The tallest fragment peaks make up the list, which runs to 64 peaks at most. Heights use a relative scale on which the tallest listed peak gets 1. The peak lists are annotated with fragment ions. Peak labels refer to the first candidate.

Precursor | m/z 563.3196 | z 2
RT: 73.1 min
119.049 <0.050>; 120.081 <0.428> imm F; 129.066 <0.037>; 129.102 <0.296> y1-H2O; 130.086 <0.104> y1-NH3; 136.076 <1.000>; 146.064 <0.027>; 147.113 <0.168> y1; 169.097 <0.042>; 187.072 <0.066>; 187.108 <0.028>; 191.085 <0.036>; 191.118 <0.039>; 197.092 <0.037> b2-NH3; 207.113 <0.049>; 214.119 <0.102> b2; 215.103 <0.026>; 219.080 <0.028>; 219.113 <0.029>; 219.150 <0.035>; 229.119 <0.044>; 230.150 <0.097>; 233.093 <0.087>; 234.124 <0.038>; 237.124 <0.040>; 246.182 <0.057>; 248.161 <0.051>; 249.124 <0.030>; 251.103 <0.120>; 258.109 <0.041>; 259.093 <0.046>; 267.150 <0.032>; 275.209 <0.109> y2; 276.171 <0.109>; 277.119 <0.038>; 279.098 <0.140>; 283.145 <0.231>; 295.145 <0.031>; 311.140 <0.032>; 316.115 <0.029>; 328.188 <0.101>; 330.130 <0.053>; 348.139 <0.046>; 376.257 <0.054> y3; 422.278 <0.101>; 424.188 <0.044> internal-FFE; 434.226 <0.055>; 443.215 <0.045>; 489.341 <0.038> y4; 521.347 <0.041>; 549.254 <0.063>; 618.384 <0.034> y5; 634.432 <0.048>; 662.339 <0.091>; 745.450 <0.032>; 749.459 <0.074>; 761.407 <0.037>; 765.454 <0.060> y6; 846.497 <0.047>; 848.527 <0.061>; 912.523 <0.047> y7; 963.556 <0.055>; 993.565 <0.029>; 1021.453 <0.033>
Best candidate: VNFFEITKK (very strong, 99%)
Modifications: none | Chemical formula: C54H84N12O14 | Monoisotopic mass: 1124.6230 Da | Observed mass: 1124.625 Da | Residues the ladder does not order: V1-N2
Likely also present: YDVDLVFKK/2 at m/z 563.81, with b2 279.098, y3 422.278, y4 521.347, y5 634.432, y6 749.459, y7 848.527, y8 963.556

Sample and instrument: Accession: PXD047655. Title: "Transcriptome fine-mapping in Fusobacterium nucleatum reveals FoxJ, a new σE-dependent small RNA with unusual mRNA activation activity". The sample is from Fusobacterium nucleatum subsp. nucleatum ATCC 23726. Digestion protease: trypsin. Precursors were fragmented using HCD; instrument: Orbitrap Fusion.